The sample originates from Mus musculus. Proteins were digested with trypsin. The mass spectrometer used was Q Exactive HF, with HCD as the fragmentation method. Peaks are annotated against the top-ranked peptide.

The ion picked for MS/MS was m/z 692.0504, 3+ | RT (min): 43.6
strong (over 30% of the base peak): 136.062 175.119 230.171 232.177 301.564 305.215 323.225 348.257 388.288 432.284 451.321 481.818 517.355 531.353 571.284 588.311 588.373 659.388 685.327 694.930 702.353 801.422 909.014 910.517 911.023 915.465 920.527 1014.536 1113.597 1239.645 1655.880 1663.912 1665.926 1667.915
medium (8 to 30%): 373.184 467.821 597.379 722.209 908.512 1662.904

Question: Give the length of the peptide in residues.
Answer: 13 residues long.

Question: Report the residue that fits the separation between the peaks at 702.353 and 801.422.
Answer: The gap comes to 99.069. The residue that fits is valine (V), residue mass 99.068.

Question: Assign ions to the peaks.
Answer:
ion	m/z
y1 +R	175.119
y5	588.311
y6 +N	702.353
y7 +V	801.422
y8 +N	915.465
y9 +V	1014.536
y10 +V	1113.597
y3-17	373.184
y5-17	571.284
y6-17	685.327
y12-98	1239.645
b3-98(2+)	432.284
b4-98(2+)	481.818
b5-98(2+)	531.353
b6-98(2+)	588.373
b8-98(2+)	694.930
b10-17	1667.915
prec-98(3+)	659.388
cleaved tag	305.215

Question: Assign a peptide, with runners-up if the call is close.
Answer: [+304.2071]-K[+304.2071]GS[+79.9663]VVNVNPTNTR
Reliability: firm, 99%

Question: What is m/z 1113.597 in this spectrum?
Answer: The m/z 1113.597 peak is y10, meaning the last 10 residues (VVNVNPTNTR), charge 1+.

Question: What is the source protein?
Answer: Misshapen-like kinase 1 (Mink1, Q9JM52), residues 967 to 979; number of other genes with the same peptide: 2.

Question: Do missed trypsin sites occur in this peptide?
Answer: The chain stayed uncut after K1, which makes 1.